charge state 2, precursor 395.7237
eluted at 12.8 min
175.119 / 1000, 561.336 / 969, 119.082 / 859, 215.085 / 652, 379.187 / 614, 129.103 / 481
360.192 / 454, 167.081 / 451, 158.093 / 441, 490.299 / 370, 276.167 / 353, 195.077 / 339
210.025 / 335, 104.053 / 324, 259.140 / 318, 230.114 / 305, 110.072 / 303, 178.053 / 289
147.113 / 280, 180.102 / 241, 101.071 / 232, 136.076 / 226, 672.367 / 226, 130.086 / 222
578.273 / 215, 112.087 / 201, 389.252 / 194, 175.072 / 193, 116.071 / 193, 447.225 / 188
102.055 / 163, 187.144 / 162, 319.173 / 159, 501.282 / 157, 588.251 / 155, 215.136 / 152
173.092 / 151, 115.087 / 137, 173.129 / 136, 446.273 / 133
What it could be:
1. TQATITR: confident
Modified residues: none; Elemental formula: C32H59N11O12; Theoretical neutral mass: 789.4345 Da; Mass error: -2.0 ppm; Matched intensity: 36%; Cleavages seen: 5 of 6; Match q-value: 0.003; From protein: phosphatidylinositol-3,5-bisphosphate 3-phosphatase (mtm, Q9VMI9); Residues: 257-263; Organism: Drosophila melanogaster; Precursor neutral mass: 789.433 Da; Stretches of unproven order: T1-Q2
Fragment ions:
y1	175.119
y2	276.167
y3	389.252
y4	490.299
y5	561.336
b2	230.114
y1-NH3	158.093
y2-NH3	259.140
y6-NH3	672.367
Q immonium	101.071
R-NH3 immonium	112.087

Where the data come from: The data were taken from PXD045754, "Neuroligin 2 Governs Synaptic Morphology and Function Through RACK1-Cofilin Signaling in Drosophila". The sample was sourced from Drosophila melanogaster. The study asks how Drosophila Neuroligin 2 (DNlg2) controls F-actin assembly at the neuromuscular junction. Mass spectrometry was used to find DNlg2-interacting proteins. One experiment used GFP-Trap pull-down of EGFP-tagged DNlg2 against a GFP-only control. The other used GST pull-downs of the extracellular and intracellular DNlg2 fragments incubated with adult fly head lysate. The proteins underwent trypsin digestion. Tandem mass spectra were obtained on Q Exactive by means of HCD fragmentation.